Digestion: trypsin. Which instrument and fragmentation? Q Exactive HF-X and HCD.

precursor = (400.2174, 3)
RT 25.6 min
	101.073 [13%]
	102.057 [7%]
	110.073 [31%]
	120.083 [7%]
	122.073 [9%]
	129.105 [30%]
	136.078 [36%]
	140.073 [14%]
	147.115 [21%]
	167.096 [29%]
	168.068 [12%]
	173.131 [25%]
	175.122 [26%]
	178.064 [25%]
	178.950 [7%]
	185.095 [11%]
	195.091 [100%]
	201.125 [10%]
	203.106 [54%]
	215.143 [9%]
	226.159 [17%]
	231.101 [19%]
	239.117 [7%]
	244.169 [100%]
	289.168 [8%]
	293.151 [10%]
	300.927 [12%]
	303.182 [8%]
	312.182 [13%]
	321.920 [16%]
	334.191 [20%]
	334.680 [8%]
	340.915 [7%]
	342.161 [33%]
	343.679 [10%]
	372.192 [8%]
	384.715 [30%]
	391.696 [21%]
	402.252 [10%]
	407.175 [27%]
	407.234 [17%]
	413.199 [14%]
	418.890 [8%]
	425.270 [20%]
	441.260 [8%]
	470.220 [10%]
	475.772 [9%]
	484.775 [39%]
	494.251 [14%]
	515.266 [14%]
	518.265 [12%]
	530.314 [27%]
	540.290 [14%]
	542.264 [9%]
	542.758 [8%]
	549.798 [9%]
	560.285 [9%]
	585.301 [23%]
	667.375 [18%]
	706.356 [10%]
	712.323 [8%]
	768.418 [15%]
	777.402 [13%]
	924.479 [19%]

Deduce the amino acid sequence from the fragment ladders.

The precursor, m/z 400.2174 with charge state 3+, has neutral mass 1197.630 Da.

y ladder from the C-terminus, baseline water + proton = 19.018:
y1 175.122: +156.104 = R
y2 303.182: +128.060 = Q
y3 402.252: +99.070 = V
y4 530.314: +128.062 = Q
y5 667.375: +137.061 = H
y6 768.418: +101.043 = T
MH+ exceeds the last y ion by 430.22, corresponding to a gap (residues unknown)

Sequence with mass gaps: [430.22]THQVQR.

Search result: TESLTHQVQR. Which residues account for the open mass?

- TESL: calculated 430.206, observed 430.22
Total: 1197.610 Da calculated, 1197.630 Da from the precursor.

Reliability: 0.99
Assigned peaks: 175.122 y1+, 303.182 y2+, 402.252 y3+, 530.314 y4+, 667.375 y5+, 334.191 y5++, 768.418 y6+, 384.715 y6++, 441.260 y7++, 484.775 y8++, 231.101 b2+, 475.772 y8-H2O++, 540.290 y9-H2O++, 203.106 a2+, 101.073 Q immonium, 102.057 E immonium, 110.073 H immonium